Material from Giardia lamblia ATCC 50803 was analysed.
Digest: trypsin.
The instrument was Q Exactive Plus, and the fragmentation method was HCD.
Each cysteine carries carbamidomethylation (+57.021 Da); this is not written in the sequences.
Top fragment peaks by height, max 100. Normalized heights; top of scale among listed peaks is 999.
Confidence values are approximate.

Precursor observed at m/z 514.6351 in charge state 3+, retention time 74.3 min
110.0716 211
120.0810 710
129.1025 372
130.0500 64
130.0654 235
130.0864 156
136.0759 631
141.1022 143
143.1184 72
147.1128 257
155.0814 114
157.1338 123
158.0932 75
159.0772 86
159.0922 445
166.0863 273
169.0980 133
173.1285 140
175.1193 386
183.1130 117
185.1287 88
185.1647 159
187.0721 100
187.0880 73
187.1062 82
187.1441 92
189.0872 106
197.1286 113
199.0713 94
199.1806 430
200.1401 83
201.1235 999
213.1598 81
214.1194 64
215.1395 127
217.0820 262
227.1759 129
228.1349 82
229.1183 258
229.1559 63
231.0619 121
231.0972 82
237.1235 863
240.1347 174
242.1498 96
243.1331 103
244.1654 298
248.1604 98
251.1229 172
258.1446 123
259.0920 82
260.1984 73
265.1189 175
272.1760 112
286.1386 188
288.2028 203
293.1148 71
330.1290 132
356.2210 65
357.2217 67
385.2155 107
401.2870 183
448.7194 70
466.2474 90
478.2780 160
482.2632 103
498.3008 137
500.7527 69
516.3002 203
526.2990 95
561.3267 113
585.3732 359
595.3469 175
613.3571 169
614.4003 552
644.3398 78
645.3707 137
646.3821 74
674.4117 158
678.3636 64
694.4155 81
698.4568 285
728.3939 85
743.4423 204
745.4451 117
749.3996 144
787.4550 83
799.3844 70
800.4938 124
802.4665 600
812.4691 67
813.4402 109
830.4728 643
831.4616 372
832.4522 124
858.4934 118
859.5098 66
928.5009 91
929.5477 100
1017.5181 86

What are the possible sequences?
EKELLVSEVNLLR (prob. 99%)

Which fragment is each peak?
158.09  y1-NH3
175.12  y1
240.13  b2-H2O
258.14  b2
288.20  y2
401.29  y3
482.26  b4-H2O
498.30  y4-NH3
595.35  b5-H2O
613.36  b5
614.40  y5
694.42  b6-H2O
743.44  y6
812.47  y7-H2O
813.44  y7-NH3
830.47  y7
928.50  b8
929.55  y8

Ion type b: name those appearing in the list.
b2, b5 and b8.

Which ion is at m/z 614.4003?
What appears at m/z 614.4003 is y5, namely the last 5 residues (VNLLR), charge 1+.